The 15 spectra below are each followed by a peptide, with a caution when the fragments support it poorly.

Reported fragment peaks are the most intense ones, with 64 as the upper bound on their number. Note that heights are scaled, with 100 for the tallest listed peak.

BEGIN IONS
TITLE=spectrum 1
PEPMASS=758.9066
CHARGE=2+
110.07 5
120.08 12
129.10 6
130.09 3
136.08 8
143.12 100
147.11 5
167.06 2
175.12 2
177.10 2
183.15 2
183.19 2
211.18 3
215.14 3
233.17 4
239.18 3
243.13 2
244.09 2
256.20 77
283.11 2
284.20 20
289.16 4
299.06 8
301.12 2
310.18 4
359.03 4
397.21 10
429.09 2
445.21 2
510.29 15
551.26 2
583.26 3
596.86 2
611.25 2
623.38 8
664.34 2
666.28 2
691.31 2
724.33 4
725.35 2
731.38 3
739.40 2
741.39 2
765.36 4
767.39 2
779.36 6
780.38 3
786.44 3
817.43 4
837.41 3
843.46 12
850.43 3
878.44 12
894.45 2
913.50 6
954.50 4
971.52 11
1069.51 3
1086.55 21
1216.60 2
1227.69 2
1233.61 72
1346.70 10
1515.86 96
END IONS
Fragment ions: 147.11 y1 | 310.18 y2 | 397.21 y3 | 510.29 y4 | 623.38 y5 | 786.44 y6 | 843.46 y7 | 971.52 y8 | 1086.55 y9 | 1233.61 y10 | 1346.70 y11 | 284.20 b2 | 731.38 b6 | 129.10 y1-H2O | 130.09 y1-NH3 | 954.50 y8-NH3 | 1069.51 y9-NH3 | 1216.60 y10-NH3 | 143.12 a1 | 256.20 a2 | 244.09 internal DQ | 301.12 internal DQG | 120.08 Imm-F | 136.08 Imm-Y
Putative peptide: (+57.02)-ILFDQGYILSYK - 85%
Elemental formula: C73H109N15O20
Calculated monoisotopic mass: 1515.7973 Da

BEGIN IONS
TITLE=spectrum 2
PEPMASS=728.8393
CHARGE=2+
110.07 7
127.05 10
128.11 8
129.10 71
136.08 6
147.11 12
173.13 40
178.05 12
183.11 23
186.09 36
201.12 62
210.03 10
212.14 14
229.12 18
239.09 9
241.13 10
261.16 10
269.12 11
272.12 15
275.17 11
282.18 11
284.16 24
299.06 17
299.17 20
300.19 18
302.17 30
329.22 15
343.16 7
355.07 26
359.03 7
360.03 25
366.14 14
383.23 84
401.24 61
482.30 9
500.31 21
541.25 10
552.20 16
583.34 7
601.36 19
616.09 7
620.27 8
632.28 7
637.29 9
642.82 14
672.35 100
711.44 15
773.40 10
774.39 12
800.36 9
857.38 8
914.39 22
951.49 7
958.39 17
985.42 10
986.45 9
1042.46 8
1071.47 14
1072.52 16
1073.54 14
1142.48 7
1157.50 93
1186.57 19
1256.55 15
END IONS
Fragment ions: 147.11 y1 | 261.16 y2 | 343.16 y6 2+ | 800.36 y7 | 914.39 y8 | 1042.46 y9 | 1157.50 y10 | 299.17 b3 | 129.10 y1-H2O
Putative peptide: INADKNDDPDPNK picked at isotope +1 - 45%

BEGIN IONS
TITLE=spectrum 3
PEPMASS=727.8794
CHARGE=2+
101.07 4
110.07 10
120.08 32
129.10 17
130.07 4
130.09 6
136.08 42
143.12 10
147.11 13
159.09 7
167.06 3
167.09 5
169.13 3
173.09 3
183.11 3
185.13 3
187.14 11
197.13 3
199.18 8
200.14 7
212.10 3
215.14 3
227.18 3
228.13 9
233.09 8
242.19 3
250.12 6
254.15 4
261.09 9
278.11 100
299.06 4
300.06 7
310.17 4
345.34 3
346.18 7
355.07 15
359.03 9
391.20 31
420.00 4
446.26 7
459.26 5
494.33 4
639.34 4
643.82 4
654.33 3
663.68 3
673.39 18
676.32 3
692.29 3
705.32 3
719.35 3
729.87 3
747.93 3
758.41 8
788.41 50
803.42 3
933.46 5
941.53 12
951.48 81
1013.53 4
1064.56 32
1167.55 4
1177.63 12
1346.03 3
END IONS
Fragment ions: 147.11 y1 | 446.26 y4 | 673.39 y7 | 788.41 y8 | 951.48 y9 | 1064.56 y10 | 1177.63 y11 | 278.11 b2 | 391.20 b3 | 129.10 y1-H2O | 130.09 y1-NH3 | 933.46 y9-H2O | 261.09 b2-NH3 | 250.12 a2 | 200.14 internal NI-CO | 228.13 internal NI | 136.08 Imm-Y
Putative peptide: YNILYN(+0.98)GGLGLEK - 99%
Elemental formula: C67H103N15O21
Calculated monoisotopic mass: 1453.7453 Da

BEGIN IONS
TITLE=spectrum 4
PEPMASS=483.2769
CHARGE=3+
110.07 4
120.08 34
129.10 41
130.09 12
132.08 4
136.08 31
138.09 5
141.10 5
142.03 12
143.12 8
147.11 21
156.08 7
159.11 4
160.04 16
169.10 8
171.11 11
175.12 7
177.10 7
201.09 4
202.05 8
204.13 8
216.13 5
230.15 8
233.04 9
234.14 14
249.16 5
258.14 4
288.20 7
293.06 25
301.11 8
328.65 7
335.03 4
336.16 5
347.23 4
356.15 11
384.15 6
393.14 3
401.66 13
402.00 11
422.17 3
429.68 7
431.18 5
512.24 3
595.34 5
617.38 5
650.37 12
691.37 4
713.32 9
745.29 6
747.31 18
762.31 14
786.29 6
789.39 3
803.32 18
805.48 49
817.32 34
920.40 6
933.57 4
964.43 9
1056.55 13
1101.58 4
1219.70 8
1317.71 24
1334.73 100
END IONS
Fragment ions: 147.11 y1 | 234.14 y2 | 347.23 y3 | 595.34 y5 | 805.48 y7 | 933.57 y8 | 1219.70 y11 | 1334.73 y12 | 1101.58 b10 | 129.10 y1-H2O | 130.09 y1-NH3 | 216.13 y2-H2O | 258.14 a3 | 301.11 internal N(+0.98)GQ | 120.08 Imm-F
Putative peptide: IN(+0.98)GQTKPITFLSK - 95%
Elemental formula: C66H110N16O20
Calculated monoisotopic mass: 1446.8082 Da

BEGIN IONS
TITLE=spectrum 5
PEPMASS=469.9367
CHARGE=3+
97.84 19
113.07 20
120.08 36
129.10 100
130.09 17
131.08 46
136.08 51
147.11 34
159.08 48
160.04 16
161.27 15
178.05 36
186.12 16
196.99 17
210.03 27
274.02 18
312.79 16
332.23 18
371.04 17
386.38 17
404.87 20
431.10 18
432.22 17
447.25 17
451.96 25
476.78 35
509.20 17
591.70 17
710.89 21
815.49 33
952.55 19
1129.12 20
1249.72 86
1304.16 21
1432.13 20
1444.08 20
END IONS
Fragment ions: 147.11 y1 | 332.23 y2 | 815.49 y7 | 952.55 y8 | 476.78 y8 2+ | 1249.72 y11 | 159.08 b2 | 129.10 y1-H2O | 130.09 y1-NH3 | 131.08 a2
Putative peptide: ASPSLHGVVLDK(+57.02)K - 65%; ASPSLHGVVLD(+57.02)KK - 5%

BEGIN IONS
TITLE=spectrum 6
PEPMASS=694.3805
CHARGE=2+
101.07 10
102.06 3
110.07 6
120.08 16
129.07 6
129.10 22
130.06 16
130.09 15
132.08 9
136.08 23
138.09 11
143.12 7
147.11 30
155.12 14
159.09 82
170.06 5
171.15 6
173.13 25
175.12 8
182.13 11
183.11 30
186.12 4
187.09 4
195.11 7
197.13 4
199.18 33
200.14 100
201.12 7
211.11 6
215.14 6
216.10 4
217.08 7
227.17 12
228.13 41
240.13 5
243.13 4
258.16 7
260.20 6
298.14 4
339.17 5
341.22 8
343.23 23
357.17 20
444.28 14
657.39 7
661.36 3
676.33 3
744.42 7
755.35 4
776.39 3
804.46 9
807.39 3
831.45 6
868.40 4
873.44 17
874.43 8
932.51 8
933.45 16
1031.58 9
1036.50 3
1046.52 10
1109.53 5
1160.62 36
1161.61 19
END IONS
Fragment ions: 147.11 y1 | 343.23 y3 | 444.28 y4 | 657.39 y6 | 804.46 y7 | 932.51 y8 | 1031.58 y9 | 1160.62 y10 | 228.13 b2 | 357.17 b3 | 129.10 y1-H2O | 130.09 y1-NH3 | 339.17 b3-H2O | 200.14 a2 | 101.07 Imm-Q | 102.06 Imm-E | 120.08 Imm-F
Putative peptide: (+57.02)-GIEVQFNVTPVK - 50%

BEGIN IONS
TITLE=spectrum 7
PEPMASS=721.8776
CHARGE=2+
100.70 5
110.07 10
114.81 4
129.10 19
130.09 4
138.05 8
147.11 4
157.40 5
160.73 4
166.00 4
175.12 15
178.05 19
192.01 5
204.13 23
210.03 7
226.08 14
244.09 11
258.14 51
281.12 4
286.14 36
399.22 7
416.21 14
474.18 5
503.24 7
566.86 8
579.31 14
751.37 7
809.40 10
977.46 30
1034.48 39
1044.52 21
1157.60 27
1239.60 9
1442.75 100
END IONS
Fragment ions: 147.11 y1 | 204.13 y2 | 416.21 y4 | 503.24 y5 | 1044.52 y10 | 1157.60 y11 | 579.31 y11 2+ | 286.14 b2 | 399.22 b3 | 1239.60 b11 | 129.10 y1-H2O | 130.09 y1-NH3 | 809.40 b7-H2O | 258.14 a2
Putative peptide: D(+57.02)ILADKNISPDGK - 55%; (+57.02)-DILADKNISPDGK - 15%

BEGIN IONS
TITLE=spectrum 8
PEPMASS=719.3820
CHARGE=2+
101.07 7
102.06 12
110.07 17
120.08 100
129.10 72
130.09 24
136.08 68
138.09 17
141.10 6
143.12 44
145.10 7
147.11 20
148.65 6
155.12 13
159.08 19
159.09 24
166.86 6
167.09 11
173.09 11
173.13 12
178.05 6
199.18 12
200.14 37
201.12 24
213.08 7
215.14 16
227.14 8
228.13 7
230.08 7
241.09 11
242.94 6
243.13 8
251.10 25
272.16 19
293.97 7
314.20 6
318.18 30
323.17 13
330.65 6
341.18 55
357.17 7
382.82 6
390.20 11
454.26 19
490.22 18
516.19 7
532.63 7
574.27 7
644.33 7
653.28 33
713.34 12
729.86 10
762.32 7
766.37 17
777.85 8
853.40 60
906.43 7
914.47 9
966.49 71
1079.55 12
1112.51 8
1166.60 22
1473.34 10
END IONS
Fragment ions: 147.11 y1 | 490.22 y4 | 653.28 y5 | 766.37 y6 | 853.40 y7 | 966.49 y8 | 1166.60 y10 | 159.08 b2 | 272.16 b3 | 129.10 y1-H2O | 130.09 y1-NH3 | 341.18 b4-H2O | 454.26 b5-H2O | 136.08 Imm-Y
Putative peptide: TGLSIISLYGD(+57.02)NK - 30%

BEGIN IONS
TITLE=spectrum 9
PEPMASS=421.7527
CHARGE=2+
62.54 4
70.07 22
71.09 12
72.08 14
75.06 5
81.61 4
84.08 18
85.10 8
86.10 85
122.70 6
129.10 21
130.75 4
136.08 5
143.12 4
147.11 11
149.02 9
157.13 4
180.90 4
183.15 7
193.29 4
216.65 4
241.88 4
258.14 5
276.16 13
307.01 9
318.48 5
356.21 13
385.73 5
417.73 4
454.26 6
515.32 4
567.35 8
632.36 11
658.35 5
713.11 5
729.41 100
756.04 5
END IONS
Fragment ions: 147.11 y1 | 276.16 y2 | 632.36 y5 | 729.41 y6 | 567.35 b5 | 129.10 y1-H2O | 258.14 y2-H2O | 356.21 y6-H2O 2+ | 183.15 a2 | 454.26 internal PLKD | 70.07 Imm-P | 84.08 Imm-K-NH3 | 86.10 Imm-L/I
Putative peptide: IPLKDEK - 60%

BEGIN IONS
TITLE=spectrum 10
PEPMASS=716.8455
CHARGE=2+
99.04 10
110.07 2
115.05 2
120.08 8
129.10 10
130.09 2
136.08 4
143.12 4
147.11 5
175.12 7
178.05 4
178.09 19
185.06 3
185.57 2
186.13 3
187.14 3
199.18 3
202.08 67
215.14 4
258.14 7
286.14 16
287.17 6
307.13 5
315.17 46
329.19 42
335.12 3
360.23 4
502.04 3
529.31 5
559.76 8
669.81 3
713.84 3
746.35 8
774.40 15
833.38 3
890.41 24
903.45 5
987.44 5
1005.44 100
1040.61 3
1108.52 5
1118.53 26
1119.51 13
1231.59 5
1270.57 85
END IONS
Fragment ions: 175.12 y1 | 329.19 y3 | 529.31 y5 | 746.35 y7 | 833.38 y8 | 890.41 y9 | 1005.44 y10 | 1118.53 y11 | 559.76 y11 2+ | 1231.59 y12 | 202.08 b2 | 315.17 b3 | 987.44 y10-H2O | 185.06 b2-NH3 | 287.17 a3 | 286.14 internal LN(+0.98)G
Putative peptide: SNILN(+0.98)GSGC(+57.02)SIPGR - 99%
Elemental formula: C57H97N19O22S
Calculated monoisotopic mass: 1431.6776 Da

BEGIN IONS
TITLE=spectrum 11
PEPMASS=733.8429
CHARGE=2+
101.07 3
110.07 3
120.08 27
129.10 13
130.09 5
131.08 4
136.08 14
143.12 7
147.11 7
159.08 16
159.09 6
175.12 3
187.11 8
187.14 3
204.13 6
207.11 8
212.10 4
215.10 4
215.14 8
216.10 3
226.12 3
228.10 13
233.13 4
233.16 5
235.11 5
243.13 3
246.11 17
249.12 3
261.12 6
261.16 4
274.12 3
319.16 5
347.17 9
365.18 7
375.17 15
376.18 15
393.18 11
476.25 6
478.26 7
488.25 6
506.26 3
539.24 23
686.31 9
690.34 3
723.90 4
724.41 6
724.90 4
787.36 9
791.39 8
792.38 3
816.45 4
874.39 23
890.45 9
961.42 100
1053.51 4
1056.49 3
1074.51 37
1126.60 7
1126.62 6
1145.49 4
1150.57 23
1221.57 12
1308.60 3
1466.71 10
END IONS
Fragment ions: 147.11 y1 | 319.16 y2 | 376.18 y3 | 539.24 y4 | 686.31 y5 | 787.36 y6 | 874.39 y7 | 961.42 y8 | 1074.51 y9 | 1221.57 y10 | 1308.60 y11 | 159.08 b2 | 246.11 b3 | 393.18 b4 | 506.26 b5 | 129.10 y1-H2O | 130.09 y1-NH3 | 1056.49 y9-H2O | 228.10 b3-H2O | 375.17 b4-H2O | 488.25 b5-H2O | 131.08 a2 | 365.18 a4 | 478.26 a5 | 207.11 internal SF-CO | 233.16 internal FI-CO | 235.11 internal SF | 249.12 internal TF | 261.16 internal FI | 120.08 Imm-F | 136.08 Imm-Y
Putative peptide: TGSFISSTFYGD(+57.02)K - 75%

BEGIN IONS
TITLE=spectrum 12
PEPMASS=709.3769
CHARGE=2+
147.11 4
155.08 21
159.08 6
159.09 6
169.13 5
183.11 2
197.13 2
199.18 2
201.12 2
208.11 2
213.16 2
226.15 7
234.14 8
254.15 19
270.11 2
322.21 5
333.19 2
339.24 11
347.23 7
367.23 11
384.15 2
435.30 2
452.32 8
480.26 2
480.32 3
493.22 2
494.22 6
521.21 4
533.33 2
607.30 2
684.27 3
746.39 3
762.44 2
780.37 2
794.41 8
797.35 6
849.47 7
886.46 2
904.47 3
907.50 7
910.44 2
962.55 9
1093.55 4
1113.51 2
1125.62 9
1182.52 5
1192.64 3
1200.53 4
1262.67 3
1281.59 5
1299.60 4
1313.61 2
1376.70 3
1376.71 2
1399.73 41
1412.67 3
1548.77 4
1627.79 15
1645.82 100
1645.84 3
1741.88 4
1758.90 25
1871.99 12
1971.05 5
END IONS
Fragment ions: 333.19 y3 | 480.26 y4 | 794.41 y7 | 907.50 y8 | 1093.55 y9 | 1192.64 y10 | 208.11 b2-H2O | 494.22 b4-NH3 | 607.30 b5-NH3
Putative peptide: QPVE(+57.02)LSQVFSAR - 40%

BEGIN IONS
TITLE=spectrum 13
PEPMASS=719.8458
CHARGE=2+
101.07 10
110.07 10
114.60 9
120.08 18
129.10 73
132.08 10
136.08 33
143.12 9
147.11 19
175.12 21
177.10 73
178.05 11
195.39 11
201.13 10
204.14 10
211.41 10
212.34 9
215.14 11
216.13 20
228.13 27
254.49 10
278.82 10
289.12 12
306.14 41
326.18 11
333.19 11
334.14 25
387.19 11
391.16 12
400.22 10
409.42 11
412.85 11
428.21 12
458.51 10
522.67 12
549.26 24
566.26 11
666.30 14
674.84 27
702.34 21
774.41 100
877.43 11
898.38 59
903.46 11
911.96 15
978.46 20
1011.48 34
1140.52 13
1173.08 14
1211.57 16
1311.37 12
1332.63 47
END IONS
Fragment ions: 175.12 y1 | 333.19 y3 | 549.26 y5 | 898.38 y7 | 1011.48 y8 | 1140.52 y9 | 1211.57 y10 | 228.13 b2 | 428.21 b4 | 400.22 a4 | 136.08 Imm-Y
Putative peptide: LNAEIYE(+57.02)TDASR - 35%; INAEIYE(+57.02)TDASR - 35%

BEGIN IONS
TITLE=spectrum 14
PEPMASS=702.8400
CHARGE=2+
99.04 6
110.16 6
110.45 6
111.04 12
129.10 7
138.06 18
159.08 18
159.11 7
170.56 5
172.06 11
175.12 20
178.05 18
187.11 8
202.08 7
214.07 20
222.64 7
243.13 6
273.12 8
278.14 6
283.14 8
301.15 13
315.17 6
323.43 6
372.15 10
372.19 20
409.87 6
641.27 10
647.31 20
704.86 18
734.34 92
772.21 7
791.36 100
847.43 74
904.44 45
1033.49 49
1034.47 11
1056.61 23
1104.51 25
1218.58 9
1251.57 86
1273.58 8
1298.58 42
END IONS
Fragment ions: 175.12 y1 | 647.31 y5 | 734.34 y6 | 847.43 y7 | 1033.49 y8 | 1104.51 y9 | 1218.58 y10 | 187.11 b2 | 301.15 b3 | 372.19 b4 | 283.14 b3-H2O | 159.11 a2 | 273.12 internal SNA
Putative peptide: VSNAE(+57.02)ISSEQQR - 70%

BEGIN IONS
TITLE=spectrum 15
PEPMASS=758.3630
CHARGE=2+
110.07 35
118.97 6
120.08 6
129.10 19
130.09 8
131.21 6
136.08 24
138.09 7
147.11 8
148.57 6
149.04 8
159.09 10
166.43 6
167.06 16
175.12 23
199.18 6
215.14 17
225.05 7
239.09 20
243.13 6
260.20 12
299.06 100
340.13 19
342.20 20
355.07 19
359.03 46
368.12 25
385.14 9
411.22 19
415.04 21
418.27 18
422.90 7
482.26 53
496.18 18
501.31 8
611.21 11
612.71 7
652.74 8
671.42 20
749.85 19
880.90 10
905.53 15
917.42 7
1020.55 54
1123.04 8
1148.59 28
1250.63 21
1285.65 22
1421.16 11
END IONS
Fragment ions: 175.12 y1 | 501.31 y5 | 671.42 y7 | 905.53 y9 | 1020.55 y10 | 1148.59 y11 | 1285.65 y12 | 368.12 b3 | 496.18 b4 | 611.21 b5 | 340.13 a3 | 749.85 prec-NH3 2+ | 110.07 Imm-H | 120.08 Imm-F
Putative peptide: (+27.99)-SDHQDFSGIGAVVR - 55%; S(+27.99)DHQDFSGIGAVVR - 30%

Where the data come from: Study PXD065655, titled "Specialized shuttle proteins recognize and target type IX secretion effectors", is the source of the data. Source organism: Flavobacterium johnsoniae. The study asks which PorP/SprF-like shuttle proteins recognize Type B C-terminal domains (CTDs) of type IX secretion substrates in Flavobacterium johnsoniae. Strains producing sfGFP fused to various CTDs, or periplasmic sfGFP as a control, were cross-linked and anti-GFP pull-downs were analysed by label-free quantitative proteomics, with three biological replicates each injected three times. Protease for the digest: trypsin. The mass spectrometer used for acquisition was Q Exactive Plus. Charge deconvolution was applied to those fragments whose charge was readable.